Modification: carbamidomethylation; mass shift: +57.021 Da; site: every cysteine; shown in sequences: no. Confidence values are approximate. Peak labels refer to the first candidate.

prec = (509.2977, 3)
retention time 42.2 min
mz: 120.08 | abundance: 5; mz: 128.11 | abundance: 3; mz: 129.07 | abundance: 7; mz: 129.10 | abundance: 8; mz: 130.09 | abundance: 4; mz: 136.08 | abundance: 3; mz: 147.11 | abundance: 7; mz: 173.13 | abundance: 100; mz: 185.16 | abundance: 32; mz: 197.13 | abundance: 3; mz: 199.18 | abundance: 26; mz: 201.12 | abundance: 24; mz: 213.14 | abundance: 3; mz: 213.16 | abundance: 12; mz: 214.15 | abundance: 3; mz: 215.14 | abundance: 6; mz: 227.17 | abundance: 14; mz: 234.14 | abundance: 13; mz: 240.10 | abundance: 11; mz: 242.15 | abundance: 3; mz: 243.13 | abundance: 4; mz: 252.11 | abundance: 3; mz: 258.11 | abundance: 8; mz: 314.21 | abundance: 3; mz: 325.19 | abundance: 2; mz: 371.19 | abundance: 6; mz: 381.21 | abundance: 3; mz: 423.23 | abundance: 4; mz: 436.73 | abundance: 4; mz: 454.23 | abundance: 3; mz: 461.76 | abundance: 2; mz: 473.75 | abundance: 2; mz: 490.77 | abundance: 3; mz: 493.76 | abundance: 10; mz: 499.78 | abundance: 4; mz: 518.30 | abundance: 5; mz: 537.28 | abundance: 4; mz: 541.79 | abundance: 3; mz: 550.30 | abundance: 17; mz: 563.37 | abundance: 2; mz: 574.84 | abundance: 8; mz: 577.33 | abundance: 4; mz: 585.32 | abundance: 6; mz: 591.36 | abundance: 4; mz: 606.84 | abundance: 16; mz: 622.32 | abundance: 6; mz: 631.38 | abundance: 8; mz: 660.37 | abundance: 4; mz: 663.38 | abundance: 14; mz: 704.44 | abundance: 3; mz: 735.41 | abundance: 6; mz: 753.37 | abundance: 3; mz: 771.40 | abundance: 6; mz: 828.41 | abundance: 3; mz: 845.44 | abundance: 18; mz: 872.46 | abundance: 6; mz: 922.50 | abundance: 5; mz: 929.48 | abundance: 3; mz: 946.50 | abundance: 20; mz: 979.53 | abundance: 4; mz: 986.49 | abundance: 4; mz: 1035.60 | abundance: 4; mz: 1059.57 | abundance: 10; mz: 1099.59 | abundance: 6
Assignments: 147.11 = y1; 234.14 = y2; 622.32 = y5; 735.41 = y6; 872.46 = y7; 436.73 = y7++; 986.49 = y8; 493.76 = y8++; 1099.59 = y9; 550.30 = y9++; 606.84 = y10++; 663.38 = y11++; 201.12 = b2; 314.21 = b3; 129.10 = y1-H2O; 130.09 = y1-NH3; 461.76 = y8-CH4SO++; 518.30 = y9-CH4SO++; 541.79 = y9-NH3++; 574.84 = y10-CH4SO++; 631.38 = y11-CH4SO++; 173.13 = a2; 199.18 = int(II-CO); 214.15 = int(IQ-CO); 227.17 = int(II); 242.15 = int(IQ); 252.11 = int(NH)
Candidate sequences:
1. SIIIINHIQM[Oxidation]LSK [confident, 99%]
Theoretical neutral mass: 1524.8698 Da
Error: +1.0 ppm
Explained intensity: 59%
Backbone bonds with an ion: 9 of 12
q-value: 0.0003
Species: Caenorhabditis elegans
Residues whose order the peaks leave open: S1-I2, Q9-L11

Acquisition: The biological material was derived from Caenorhabditis elegans. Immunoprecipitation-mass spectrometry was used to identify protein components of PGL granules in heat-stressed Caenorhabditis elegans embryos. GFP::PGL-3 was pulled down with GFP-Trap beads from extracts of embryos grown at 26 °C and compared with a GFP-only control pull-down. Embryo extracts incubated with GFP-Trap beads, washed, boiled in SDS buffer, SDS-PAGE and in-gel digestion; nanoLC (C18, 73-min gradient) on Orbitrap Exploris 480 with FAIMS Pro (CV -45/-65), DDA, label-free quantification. Experimental condition: material: embryos; treatment: heat stress (26 °C); extract: GFP-Trap immunoprecipitation. Protein cleavage by trypsin. Precursors were fragmented using HCD; instrument: Orbitrap Exploris 480.